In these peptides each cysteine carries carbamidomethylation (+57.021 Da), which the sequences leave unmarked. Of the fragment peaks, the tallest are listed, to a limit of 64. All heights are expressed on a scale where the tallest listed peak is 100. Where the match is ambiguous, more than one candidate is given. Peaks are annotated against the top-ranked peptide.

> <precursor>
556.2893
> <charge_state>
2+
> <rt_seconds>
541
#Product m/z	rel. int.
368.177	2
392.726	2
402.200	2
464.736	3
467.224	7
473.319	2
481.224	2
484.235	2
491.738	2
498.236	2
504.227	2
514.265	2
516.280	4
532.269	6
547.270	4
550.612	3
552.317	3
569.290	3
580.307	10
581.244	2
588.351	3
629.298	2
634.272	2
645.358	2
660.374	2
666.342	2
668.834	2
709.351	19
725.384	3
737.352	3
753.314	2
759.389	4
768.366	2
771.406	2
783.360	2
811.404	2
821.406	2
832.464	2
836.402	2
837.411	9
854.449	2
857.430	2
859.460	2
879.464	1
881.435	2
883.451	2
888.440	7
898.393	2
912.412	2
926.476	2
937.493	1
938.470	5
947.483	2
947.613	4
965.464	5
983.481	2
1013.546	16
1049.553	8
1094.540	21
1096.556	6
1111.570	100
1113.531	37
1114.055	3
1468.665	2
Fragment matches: none
What it could be: not identified
Observed mass: 1110.564 Da

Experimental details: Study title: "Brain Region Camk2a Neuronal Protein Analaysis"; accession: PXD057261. Organism: Mus musculus. Sample conditions: extract: BONCAT-labelled protein enrichment (DBCO beads). The proteins were cleaved with trypsin. Mass spectrometer used: timsTOF Pro.